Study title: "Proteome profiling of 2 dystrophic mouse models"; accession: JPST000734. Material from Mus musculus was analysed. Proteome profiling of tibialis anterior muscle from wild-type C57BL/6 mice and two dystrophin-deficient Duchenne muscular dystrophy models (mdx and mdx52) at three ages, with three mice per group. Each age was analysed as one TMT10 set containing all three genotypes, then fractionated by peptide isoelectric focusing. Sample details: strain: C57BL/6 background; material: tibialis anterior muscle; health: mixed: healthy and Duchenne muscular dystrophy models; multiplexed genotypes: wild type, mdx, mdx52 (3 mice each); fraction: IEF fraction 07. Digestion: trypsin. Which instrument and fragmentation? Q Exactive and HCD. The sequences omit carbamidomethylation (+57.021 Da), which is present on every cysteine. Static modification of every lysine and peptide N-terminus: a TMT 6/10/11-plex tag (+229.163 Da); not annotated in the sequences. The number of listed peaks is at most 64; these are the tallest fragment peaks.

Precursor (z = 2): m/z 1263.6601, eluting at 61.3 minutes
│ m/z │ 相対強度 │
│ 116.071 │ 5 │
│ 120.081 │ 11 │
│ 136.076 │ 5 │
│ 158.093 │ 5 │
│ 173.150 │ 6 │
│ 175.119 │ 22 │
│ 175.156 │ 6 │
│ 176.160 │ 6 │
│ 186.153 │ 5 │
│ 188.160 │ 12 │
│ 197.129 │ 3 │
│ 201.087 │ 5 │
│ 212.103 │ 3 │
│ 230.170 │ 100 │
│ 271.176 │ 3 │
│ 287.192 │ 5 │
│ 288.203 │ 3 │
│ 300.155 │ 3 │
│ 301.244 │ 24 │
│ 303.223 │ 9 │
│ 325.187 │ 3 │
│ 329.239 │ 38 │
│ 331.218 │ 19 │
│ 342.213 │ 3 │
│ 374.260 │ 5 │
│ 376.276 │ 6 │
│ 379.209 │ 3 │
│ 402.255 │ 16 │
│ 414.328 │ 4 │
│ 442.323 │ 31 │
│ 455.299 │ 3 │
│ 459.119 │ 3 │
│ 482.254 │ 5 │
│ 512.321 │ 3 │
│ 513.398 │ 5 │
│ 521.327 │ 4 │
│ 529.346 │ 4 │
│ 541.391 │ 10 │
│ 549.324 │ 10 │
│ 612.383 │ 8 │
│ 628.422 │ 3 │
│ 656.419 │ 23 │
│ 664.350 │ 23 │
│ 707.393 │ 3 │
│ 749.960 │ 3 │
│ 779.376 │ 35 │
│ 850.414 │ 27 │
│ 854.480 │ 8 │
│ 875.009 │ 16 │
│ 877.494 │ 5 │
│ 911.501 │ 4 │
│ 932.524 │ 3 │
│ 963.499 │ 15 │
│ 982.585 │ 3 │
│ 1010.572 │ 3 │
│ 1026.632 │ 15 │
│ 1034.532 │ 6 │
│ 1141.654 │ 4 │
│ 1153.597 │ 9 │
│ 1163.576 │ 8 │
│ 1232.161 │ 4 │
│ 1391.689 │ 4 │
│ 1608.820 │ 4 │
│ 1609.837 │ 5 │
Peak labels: 175.119 (y(1)), 379.209 (y(3)), 877.494 (y(8)), 1153.597 (y(10)), 329.239 (b(1)), 442.323 (b(2)), 541.391 (b(3)), 656.419 (b(4)), 158.093 (y(1)-NH3), 854.480 (b(6)-CH4SO), 911.501 (b(7)-CH4SO), 1010.572 (b(8)-CH4SO), 301.244 (a(1)), 414.328 (a(2)), 513.398 (a(3)), 628.422 (a(4)), 300.155 (int(LAD)), 120.081 (Imm-F), 230.170 (intact tag)
Top hit: VLVDM[+15.9949]DGVLADFESGLLQGFR - good
Modifications: oxidation on M5 | Formula: C110[13C]4H181N26[15N]O35S | Monoisotopic mass: 2525.3039 Da | Explained intensity: 47% | Bonds covered: 8 of 20 | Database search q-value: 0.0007 | Protein's organism: Mus musculus | Measured neutral mass: 2525.306 Da | Order not fixed by the main ion series: M5-D11, F12-E13, S14-Q18, G19-F20